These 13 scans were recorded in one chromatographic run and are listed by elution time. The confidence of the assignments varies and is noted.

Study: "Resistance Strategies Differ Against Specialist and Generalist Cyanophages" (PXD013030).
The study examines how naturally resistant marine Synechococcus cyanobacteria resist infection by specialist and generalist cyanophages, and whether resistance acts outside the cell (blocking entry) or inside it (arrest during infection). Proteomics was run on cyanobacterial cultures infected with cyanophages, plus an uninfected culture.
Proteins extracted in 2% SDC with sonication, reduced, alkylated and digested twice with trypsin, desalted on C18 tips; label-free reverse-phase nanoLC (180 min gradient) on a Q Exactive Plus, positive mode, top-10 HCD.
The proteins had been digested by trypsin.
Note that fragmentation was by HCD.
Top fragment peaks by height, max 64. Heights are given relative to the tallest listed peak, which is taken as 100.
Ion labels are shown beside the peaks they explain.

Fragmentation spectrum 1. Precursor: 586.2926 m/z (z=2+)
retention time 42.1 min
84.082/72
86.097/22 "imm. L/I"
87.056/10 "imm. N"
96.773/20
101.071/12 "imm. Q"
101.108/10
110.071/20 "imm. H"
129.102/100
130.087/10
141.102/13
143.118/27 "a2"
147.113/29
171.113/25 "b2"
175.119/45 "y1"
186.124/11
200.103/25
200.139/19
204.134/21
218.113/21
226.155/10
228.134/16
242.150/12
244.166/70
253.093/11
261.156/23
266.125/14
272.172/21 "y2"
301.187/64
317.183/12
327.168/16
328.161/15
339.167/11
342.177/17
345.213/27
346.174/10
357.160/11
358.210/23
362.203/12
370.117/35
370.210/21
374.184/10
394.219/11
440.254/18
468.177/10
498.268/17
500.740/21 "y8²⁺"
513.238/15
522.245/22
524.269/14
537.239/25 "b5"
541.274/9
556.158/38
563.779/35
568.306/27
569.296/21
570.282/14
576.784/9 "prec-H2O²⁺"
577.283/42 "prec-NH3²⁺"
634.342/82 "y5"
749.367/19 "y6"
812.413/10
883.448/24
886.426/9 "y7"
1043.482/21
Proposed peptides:
* GINHDPQHPR with an M+1 precursor: almost certain
Modified residues: none
Calculated mass: 1169.5690 Da
Bond coverage: 6 of 9
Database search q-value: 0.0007
Observed mass: 1170.571 Da (M+1 peak)
Residues the ladder does not order: G1-I2, P6-H8

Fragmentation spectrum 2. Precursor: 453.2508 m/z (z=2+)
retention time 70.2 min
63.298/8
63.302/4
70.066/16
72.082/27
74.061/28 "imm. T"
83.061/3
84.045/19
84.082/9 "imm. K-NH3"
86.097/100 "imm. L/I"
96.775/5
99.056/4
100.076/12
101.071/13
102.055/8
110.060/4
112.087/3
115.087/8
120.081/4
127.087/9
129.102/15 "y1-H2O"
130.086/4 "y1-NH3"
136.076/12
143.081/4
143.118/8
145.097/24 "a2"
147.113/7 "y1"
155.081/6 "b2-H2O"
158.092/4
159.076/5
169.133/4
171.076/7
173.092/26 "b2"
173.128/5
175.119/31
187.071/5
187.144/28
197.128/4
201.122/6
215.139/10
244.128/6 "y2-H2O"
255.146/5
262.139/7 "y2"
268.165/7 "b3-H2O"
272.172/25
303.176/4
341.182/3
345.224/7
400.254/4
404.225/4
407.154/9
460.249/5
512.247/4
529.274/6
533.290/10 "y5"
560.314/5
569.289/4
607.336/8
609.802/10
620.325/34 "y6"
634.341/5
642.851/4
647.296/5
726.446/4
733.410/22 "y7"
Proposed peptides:
* ATLSGTIS(+27.99)K: highly likely
Modified residues: formylation on S8
Calculated mass: 904.4866 Da
Bond coverage: 5 of 8
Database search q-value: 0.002
Observed mass: 904.487 Da
Residues the ladder does not order: A1-T2, G5-I7

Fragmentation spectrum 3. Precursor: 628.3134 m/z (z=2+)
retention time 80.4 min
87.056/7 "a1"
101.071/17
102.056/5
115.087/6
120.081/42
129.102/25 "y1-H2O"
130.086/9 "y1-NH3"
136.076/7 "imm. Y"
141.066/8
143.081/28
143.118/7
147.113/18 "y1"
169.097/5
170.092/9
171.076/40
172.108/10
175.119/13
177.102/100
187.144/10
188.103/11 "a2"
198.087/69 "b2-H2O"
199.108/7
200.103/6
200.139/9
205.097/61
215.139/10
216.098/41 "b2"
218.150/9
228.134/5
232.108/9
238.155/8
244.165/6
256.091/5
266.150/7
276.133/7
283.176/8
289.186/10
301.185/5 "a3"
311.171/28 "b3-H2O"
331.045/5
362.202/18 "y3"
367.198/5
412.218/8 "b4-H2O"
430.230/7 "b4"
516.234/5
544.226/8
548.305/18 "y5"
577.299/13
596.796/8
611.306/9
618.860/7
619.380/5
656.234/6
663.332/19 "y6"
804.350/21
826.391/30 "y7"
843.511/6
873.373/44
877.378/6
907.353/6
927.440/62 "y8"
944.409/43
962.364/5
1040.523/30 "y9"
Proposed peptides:
* (+57.02)-GTITYDSVNTK: more likely than not
Observed mass: 1254.612 Da

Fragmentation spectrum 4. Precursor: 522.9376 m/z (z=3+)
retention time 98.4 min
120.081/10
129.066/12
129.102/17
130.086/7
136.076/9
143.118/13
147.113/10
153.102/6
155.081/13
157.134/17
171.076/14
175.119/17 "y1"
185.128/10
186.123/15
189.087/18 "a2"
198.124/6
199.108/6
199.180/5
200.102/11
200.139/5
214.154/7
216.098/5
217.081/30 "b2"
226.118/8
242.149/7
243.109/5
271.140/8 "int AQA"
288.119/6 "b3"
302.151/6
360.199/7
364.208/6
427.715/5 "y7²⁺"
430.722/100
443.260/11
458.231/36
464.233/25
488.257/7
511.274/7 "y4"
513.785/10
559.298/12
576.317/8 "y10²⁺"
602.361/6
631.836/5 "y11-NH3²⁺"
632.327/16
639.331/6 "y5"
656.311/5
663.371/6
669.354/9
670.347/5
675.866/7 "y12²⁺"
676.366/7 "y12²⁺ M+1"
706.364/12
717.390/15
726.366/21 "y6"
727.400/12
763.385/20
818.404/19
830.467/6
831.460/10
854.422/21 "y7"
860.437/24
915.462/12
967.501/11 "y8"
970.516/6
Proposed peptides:
* TDAQALIQSQAQHR: almost certain
Modified residues: none
Calculated mass: 1565.7910 Da
Bond coverage: 9 of 13
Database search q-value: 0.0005
Observed mass: 1565.791 Da
Residues the ladder does not order: T1-D2, A5-L6, A11-H13

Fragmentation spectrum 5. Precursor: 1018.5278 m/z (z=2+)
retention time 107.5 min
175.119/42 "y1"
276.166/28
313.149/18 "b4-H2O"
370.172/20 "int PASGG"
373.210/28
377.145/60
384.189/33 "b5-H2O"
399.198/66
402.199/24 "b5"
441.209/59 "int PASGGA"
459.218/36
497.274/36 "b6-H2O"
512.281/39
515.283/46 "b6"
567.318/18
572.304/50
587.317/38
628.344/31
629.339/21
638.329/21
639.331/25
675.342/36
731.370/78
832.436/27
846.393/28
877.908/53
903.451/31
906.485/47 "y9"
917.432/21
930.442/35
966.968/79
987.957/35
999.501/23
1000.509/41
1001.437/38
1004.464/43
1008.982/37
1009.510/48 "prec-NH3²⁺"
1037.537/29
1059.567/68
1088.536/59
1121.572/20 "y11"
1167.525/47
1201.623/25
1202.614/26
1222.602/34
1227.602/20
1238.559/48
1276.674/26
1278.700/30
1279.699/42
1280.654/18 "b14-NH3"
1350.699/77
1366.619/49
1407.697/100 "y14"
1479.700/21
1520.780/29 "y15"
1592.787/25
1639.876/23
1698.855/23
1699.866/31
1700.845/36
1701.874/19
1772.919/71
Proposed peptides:
* SAATALIGQTNTPASGGAKYR with an M+1 precursor: highly likely
Modified residues: none
Calculated mass: 2034.0494 Da
Bond coverage: 6 of 20
Observed mass: 2035.041 Da (M+1 peak)
Residues the ladder does not order: S1-A5, G8-T10, N11-T12, P13-Y20

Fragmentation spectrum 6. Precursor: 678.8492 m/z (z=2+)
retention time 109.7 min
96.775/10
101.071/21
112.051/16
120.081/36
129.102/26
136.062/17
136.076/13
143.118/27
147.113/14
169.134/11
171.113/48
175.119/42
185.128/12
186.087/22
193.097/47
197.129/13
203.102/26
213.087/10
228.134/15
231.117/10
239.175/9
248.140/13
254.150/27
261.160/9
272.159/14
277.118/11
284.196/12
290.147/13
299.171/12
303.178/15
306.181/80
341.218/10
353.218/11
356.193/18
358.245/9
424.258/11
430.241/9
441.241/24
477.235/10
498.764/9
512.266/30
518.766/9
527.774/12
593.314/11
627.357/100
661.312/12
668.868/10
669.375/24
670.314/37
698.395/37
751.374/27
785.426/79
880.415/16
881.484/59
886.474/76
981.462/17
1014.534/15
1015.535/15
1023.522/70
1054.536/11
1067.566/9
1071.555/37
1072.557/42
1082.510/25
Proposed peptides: not identified
Observed mass: 1355.684 Da

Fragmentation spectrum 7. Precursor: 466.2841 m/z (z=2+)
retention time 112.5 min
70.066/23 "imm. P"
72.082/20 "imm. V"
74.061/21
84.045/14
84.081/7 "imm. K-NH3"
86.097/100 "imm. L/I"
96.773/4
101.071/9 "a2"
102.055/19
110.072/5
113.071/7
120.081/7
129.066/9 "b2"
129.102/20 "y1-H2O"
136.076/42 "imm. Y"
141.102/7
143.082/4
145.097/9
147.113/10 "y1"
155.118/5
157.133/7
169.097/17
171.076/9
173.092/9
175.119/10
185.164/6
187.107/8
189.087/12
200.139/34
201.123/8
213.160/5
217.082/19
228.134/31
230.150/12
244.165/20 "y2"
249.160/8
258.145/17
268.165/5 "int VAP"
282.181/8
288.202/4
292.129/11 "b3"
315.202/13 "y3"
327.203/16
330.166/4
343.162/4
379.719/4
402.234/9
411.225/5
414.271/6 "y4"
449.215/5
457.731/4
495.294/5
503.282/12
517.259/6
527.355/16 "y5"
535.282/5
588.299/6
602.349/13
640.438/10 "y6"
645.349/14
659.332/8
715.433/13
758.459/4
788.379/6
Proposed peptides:
* AGYILVAPK: almost certain
Modified residues: none
Calculated mass: 930.5539 Da
Bond coverage: 7 of 8
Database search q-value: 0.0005
Observed mass: 930.554 Da
Residues the ladder does not order: A1-G2

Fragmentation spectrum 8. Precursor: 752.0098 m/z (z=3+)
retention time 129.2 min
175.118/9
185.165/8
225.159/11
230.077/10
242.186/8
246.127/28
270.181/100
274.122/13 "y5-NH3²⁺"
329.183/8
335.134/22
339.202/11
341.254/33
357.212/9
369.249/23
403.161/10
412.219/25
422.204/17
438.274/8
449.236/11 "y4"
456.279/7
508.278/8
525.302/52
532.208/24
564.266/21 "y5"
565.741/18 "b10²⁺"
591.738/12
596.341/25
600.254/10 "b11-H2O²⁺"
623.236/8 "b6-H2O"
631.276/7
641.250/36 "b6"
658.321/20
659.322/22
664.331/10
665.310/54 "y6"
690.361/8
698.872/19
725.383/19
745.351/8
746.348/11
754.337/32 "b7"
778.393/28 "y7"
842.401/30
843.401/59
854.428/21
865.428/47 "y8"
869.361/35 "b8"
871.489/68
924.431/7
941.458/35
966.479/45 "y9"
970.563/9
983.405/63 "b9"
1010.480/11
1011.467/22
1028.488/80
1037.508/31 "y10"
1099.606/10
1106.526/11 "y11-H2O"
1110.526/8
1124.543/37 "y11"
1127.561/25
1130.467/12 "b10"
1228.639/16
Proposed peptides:
* HTDATDIDNFSATSITN(+0.98)NSTK: highly likely
* HTDATDIDNFSATSITNN(+0.98)STK: less likely
Positional isomers that this scan does not fully resolve.
Modified residues: deamidation on N17
Calculated mass: 2253.0033 Da
Bond coverage: 12 of 20
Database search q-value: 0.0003
Observed mass: 2253.008 Da
Residues the ladder does not order: H1-D6, N18-K21

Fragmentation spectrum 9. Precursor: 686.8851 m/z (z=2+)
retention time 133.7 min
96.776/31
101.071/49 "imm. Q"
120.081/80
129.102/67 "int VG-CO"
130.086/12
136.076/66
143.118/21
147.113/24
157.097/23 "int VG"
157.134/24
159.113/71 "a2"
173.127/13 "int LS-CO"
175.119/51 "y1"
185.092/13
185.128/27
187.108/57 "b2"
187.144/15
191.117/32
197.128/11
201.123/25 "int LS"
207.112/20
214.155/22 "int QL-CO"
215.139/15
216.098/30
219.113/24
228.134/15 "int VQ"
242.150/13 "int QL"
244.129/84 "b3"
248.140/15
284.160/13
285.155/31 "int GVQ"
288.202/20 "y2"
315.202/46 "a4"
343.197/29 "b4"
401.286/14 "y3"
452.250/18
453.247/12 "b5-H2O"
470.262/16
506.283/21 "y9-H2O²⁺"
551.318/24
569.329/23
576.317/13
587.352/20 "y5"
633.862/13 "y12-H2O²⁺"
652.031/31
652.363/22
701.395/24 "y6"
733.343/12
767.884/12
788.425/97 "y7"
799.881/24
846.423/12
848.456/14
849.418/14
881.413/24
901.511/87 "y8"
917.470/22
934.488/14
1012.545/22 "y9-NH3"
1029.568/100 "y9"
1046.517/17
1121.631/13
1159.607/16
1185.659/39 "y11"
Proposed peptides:
* SVGVQLSNGELIR with an M+1 precursor: almost certain
Modified residues: none
Calculated mass: 1370.7518 Da
Bond coverage: 10 of 12
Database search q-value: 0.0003
Observed mass: 1371.756 Da (M+1 peak)
Residues the ladder does not order: S1-V2, G9-E10

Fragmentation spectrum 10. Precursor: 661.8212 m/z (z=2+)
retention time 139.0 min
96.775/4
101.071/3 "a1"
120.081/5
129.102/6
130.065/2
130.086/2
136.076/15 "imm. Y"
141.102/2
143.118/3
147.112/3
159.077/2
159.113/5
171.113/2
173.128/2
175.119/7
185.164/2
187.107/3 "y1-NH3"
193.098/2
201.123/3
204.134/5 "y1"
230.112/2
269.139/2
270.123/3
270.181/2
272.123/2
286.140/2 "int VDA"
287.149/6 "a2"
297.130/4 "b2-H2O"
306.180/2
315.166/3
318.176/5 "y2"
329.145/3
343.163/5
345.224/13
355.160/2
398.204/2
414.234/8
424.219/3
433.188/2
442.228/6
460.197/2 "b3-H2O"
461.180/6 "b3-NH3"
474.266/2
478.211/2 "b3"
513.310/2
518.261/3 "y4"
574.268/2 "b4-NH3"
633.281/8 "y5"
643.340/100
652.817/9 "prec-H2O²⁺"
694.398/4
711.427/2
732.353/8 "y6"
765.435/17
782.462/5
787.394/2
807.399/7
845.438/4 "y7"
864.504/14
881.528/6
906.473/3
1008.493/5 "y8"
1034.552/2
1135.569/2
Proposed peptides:
* QWYLVDAENK(+57.02): less likely
* QWYLVDAE(+57.02)NK: less likely
Positional isomers that this scan does not fully resolve.
Observed mass: 1321.628 Da

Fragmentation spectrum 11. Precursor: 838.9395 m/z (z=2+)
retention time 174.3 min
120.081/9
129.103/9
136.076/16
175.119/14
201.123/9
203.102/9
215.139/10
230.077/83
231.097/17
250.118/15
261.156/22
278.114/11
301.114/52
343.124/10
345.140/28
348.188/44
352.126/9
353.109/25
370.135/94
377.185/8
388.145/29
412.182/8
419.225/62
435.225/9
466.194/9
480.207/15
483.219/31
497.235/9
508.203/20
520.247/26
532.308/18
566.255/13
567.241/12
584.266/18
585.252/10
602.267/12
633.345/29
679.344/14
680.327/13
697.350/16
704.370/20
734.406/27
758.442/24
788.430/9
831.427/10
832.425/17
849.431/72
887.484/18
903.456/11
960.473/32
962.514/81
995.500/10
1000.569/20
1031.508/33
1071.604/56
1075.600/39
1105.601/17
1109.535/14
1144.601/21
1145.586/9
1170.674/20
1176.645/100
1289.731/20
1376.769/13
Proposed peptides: unidentified
Observed mass: 1675.864 Da

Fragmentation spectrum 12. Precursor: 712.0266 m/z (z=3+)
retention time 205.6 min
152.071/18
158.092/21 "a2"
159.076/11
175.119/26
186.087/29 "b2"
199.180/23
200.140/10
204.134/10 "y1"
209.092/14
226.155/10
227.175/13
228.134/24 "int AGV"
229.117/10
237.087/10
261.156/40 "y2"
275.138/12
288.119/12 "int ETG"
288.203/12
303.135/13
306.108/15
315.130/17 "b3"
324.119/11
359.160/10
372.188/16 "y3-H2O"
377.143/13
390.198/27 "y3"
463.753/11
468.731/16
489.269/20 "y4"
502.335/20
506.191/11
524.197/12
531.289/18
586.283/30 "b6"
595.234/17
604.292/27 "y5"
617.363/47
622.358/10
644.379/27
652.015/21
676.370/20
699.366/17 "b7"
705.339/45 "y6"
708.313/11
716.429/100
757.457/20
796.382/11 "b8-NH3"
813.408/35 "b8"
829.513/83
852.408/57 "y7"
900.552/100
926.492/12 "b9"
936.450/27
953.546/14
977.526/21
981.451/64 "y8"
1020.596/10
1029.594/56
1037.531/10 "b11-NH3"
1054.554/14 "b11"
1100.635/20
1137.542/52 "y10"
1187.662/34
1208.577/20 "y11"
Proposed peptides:
* NAETGIINLAGVEFTDVEGK(+57.02): more likely than not
* NAETGIINLAGVEFTDVE(+57.02)GK: less likely
Positional isomers that this scan does not fully resolve.
Observed mass: 2133.058 Da

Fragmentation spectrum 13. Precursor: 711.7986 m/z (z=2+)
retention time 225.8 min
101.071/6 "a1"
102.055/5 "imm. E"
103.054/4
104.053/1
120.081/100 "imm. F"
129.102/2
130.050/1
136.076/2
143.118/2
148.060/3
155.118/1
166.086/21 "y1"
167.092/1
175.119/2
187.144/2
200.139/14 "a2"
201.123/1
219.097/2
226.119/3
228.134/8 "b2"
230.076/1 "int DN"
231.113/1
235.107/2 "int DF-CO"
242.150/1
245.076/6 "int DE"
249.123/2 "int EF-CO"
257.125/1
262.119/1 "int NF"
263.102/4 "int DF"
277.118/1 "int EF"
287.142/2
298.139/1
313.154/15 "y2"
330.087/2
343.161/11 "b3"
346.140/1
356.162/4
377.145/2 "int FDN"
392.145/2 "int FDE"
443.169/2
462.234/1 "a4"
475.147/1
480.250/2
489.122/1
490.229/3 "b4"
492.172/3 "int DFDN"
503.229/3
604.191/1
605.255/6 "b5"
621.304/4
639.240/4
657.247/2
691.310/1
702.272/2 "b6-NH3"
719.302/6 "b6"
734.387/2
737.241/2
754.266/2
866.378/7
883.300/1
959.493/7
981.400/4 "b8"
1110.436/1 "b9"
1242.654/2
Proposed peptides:
* (+57.02)-AVDFDNFDEFF: more likely than not
Observed mass: 1421.583 Da